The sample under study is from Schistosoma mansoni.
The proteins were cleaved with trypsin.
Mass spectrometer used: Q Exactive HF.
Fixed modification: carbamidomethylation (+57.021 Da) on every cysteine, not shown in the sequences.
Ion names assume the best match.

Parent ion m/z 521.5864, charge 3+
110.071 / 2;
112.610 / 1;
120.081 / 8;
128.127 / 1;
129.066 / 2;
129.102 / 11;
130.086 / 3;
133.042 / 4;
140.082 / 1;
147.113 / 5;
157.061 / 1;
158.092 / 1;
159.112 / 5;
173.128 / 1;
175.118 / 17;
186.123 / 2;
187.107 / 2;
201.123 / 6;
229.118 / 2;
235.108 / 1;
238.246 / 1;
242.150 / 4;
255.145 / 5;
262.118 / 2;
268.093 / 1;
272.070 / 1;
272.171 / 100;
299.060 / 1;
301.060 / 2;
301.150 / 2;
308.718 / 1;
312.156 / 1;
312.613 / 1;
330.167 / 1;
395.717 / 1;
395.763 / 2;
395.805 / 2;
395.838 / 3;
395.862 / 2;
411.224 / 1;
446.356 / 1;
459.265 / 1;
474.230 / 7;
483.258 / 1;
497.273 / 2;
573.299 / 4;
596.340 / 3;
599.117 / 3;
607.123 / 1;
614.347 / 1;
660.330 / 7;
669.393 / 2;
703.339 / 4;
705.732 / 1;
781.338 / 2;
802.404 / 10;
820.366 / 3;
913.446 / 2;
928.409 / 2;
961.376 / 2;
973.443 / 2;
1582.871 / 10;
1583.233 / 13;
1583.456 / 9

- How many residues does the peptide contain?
  Number of residues: 14.

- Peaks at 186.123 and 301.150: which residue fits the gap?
  For a gap of 115.027, the match is aspartate (D), with residue mass 115.027.

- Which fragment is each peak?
  272.171 y2, 175.118 y1, 474.230 y4, 660.330 y6, 201.123 int. TV, 159.112 int. SV-CO, 255.145 y2-NH3, 133.042 C(cam) immonium, 573.299 y5, 820.366 y7, 596.340 b6-H2O, 186.123 b2, 229.118 int. DL, 301.150 b3, 497.273 b5-H2O, 187.107 int. SV, 173.128 int. TV-CO, 330.167 int. DLT, 312.156 int. DLT-H2O, 614.347 b6, 158.092 y1-NH3

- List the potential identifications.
  1) GKDLTVECSVSDPR - 0.99

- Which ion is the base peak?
  Ion y2 is the peak at m/z 272.171: the last 2 residues (PR), charge 1+.